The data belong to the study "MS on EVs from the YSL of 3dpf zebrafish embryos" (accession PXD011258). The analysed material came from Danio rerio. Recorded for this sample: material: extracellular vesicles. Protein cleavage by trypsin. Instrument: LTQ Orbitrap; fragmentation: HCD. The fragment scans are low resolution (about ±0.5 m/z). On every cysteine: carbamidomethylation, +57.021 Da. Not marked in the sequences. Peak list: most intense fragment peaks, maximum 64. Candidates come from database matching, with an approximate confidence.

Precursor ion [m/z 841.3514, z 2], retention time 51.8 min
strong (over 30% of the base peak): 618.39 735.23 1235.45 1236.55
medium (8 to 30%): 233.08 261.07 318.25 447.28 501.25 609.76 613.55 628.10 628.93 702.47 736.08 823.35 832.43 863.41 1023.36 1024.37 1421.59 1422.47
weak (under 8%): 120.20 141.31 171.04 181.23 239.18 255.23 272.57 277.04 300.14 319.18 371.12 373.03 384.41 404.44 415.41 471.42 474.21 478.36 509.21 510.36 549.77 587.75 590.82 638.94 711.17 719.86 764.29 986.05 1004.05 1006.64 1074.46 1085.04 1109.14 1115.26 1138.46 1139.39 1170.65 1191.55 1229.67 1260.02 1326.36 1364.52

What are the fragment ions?
y4+ at 478.36; y6+ +PC at 735.23; y8+ +GA at 863.41; y9+ +C at 1023.36; y10+ +D at 1138.46; y11+ +P at 1235.45; y11++ at 618.39; y12+ +E at 1364.52; y13+ +G at 1421.59; b2+ +FL at 261.07; b3+ +G at 318.25; b4+ +E at 447.28; y13-H2O++ at 702.47; b3-H2O+ at 300.14; a2+ at 233.08; parent-H2O++ at 832.43; y6+ iso1 at 736.08; y9+ iso1 at 1024.37; y10+ iso1 at 1139.39; y11+ iso1 at 1236.55; y13+ iso1 at 1422.47

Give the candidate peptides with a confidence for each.
FLGEPDCGAPCESSR
Reliability: 99%

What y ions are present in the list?
y4, y6, y8, y9, y10, y11, y12 and y13.

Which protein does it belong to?
Frizzled homolog 2 (fzd2, Q90YL7), residues 199 to 213.

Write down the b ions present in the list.
b2, b3 and b4.

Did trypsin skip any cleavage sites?
Missed cleavages: none.